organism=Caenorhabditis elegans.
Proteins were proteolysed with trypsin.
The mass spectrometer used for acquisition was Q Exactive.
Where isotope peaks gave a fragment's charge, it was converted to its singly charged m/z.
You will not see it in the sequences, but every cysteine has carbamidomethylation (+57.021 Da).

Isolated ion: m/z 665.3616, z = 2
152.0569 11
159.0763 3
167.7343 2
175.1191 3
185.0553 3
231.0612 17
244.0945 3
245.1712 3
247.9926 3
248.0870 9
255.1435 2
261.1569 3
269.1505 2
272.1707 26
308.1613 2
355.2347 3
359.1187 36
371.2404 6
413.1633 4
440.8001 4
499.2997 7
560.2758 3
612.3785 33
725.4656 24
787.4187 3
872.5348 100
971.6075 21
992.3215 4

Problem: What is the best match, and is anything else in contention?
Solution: DDQVFLLQVPR (prob. 0.99)

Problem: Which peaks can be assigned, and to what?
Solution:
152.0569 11 unassigned
159.0763 3 unassigned
167.7343 2 unassigned
175.1191 3 y1
185.0553 3 unassigned
231.0612 17 b2
244.0945 3 internal DQ
245.1712 3 unassigned
247.9926 3 unassigned
248.0870 9 unassigned
255.1435 2 y2-NH3
261.1569 3 unassigned
269.1505 2 unassigned
272.1707 26 y2
308.1613 2 unassigned
355.2347 3 internal LLQ
359.1187 36 b3
371.2404 6 y3
413.1633 4 unassigned
440.8001 4 unassigned
499.2997 7 y4
560.2758 3 unassigned
612.3785 33 y5
725.4656 24 y6
787.4187 3 unassigned
872.5348 100 y7
971.6075 21 y8
992.3215 4 unassigned

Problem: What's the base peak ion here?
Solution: The ion y7 gives the peak at m/z 872.5348; it corresponds to the last 7 residues (FLLQVPR), charge 1+.

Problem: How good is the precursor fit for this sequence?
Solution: The theoretical value, m/z 665.3617, yields a relative error of -0.2 ppm.

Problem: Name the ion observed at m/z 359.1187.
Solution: m/z 359.1187 is due to b3, that is, the first 3 residues (DDQ), charge 1+.

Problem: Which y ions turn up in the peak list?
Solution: y1, y2, y3, y4, y5, y6, y7 and y8.